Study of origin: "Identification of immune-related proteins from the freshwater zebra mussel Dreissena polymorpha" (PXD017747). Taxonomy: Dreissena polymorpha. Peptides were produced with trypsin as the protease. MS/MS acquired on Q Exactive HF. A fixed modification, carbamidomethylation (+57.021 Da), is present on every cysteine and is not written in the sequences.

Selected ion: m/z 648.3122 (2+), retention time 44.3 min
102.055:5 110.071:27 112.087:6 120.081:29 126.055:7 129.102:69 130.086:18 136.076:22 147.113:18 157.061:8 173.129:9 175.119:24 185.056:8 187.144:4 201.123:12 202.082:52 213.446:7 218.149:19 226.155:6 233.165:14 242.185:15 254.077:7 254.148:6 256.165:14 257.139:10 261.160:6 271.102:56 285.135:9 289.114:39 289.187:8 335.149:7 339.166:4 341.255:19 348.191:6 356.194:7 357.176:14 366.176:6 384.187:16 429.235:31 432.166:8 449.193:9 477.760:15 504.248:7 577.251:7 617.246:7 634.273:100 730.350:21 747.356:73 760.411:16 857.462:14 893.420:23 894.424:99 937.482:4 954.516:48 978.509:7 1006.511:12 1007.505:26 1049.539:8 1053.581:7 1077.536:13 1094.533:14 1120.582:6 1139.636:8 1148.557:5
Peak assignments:
immonium R-NH3: 112.09
immonium F: 120.08
internal SL-CO: 173.13
y1: 175.12
b2-NH3: 185.06
internal SL: 201.12
b2: 202.08
internal LF-CO: 233.17
internal LF: 261.16
b3-H2O: 271.10
b3: 289.11
y2: 335.15
internal SLF: 348.19
b4-H2O: 384.19
y3-NH3: 432.17
y3: 449.19
y4: 577.25
y5-NH3: 617.25
y5: 634.27
y6: 747.36
y7: 894.42
y8: 1007.51
y9: 1094.53
Candidate sequences:
1. SNSLFIGQNCR - 99%
Modifications: only the fixed ones | Elemental formula: C53H86N18O18S | Matched intensity: 52% | Bonds covered: 9 of 10 | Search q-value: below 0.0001 | From protein: Acetyl-CoA hydrolase (DPMN_118906, A0A9D4JRH9) | Protein positions: 110-120 | Species: Dreissena polymorpha | Neutral mass: 1294.610 Da | Residues whose order the peaks leave open: S1-N2
Probable second peptide in the scan: MRLEAEYLAAK (2+), giving y1 147.11, y2 218.15, y3 289.19, b6 730.35, b7 893.42, b9 1077.54